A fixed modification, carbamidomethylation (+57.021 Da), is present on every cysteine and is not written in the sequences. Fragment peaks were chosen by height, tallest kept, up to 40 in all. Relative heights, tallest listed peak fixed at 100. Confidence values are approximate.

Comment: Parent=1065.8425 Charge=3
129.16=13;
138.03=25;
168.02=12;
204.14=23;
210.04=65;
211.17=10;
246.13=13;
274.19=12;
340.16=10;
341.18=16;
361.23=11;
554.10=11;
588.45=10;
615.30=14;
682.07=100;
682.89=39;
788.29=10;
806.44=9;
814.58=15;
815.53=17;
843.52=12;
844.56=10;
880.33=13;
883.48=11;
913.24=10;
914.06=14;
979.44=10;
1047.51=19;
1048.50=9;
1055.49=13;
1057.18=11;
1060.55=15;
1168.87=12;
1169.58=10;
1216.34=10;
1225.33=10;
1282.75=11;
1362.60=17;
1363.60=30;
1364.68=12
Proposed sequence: MNN[Deamidated]GDVDLTSDRYSMVGGNLVINNPDKQK [medium, 75%]
Precursor neutral mass: 3194.506 Da
Explained peaks:
210.04 → b4++
138.03 → y2++
615.30 → y5+
1055.49 → y9+
129.16 → y1-H2O+
246.13 → b2+
843.52 → y7+
1168.87 → y21++ or y10+
1282.75 → y11+ or y23++
361.23 → b3+
1225.33 → y22++ or b23-H2O++
1216.34 → y22-H2O++

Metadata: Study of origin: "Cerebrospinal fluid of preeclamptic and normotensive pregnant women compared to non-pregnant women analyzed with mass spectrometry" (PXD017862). The material is from Homo sapiens. The sample: material: cerebrospinal fluid; clinical group: non-pregnant. Protein cleavage by trypsin. Run on Orbitrap Fusion Lumos, fragmented with HCD. Fragments were measured at unit resolution, so match them within 0.5 m/z.